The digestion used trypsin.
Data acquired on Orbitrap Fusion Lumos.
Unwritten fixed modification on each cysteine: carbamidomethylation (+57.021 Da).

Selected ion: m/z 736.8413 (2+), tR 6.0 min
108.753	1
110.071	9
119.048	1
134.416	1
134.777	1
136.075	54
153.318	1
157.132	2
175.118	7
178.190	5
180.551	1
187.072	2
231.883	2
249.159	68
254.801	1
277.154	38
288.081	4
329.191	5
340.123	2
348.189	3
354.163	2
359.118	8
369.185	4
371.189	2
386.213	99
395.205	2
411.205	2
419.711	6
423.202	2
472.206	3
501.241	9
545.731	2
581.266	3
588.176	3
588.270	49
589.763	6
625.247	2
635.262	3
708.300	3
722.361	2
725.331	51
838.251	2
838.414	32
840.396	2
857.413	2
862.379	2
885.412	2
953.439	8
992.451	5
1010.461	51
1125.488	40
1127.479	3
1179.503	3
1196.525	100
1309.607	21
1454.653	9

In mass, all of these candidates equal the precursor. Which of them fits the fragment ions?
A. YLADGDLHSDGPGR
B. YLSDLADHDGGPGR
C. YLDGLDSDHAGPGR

A; YLADGDLHSDGPGR. Matching b and y ions: 17 for A, 6 for B and 6 for C.

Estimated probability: 99%
Fragment assignments: H immonium (110.071) | Y immonium (136.075) | y1 (175.118) | int(AD) (187.072) | a2 (249.159) | b2 (277.154) | int(DGD) (288.081) | y3 (329.191) | int(HSD) (340.123) | b3 (348.189) | y7-H2O 2+ (354.163) | int(ADGD) (359.118) | y4-NH3 (369.185) | y4 (386.213) | y8 2+ (419.711) | y5 (501.241) | y6 (588.270) | y12-H2O 2+ (589.763) | b6 (635.262) | y7-NH3 (708.300) | y7 (725.331) | y8 (838.414) | a8 (857.413) | b8 (885.412) | y9 (953.439) | y10-H2O (992.451) | y10 (1010.461) | y11 (1125.488) | y12-NH3 (1179.503) | y12 (1196.525) | y13 (1309.607)